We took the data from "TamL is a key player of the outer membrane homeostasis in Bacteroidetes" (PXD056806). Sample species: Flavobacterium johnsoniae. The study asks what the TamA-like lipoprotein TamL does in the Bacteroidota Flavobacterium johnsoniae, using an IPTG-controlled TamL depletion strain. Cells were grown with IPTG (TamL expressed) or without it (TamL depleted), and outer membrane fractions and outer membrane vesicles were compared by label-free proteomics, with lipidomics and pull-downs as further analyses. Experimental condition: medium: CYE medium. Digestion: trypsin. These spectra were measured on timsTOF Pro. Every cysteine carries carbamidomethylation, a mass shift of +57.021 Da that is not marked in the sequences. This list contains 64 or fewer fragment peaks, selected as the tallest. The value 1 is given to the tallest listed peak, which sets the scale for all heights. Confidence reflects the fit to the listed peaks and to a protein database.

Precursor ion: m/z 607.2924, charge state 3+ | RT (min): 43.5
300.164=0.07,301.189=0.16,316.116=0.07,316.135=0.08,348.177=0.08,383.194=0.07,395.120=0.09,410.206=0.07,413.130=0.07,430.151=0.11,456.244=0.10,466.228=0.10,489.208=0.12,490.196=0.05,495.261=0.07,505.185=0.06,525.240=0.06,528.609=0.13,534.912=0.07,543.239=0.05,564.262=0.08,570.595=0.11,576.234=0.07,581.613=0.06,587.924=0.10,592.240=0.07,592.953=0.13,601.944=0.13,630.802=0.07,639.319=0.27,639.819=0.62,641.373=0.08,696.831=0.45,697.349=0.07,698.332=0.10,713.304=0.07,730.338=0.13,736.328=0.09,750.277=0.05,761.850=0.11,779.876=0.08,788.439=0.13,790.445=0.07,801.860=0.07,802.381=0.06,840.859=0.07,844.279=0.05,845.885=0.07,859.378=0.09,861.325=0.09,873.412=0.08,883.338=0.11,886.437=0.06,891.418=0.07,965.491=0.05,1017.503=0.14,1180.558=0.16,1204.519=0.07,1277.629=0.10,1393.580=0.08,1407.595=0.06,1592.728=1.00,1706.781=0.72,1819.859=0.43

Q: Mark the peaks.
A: 301.189 (y3 +PGK), 641.373 (y6 +RPS), 788.439 (y7 +F), 1017.503 (y9 +ND), 1180.558 (y10 +Y), 1277.629 (y11 +P), 639.319 (y11++), 696.831 (y12++ +D), 1592.728 (y14 +AE), 1706.781 (y15 +N), 543.239 (b5), 886.437 (y8-NH3), 630.802 (y11-NH3++), 410.206 (b4-H2O), 525.240 (b5-H2O), 1819.859 (p), 316.116 (internal AED), 490.196 (internal DPYN)

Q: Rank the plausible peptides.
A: INAEDPYNDFRPSPGK, near certain, 99%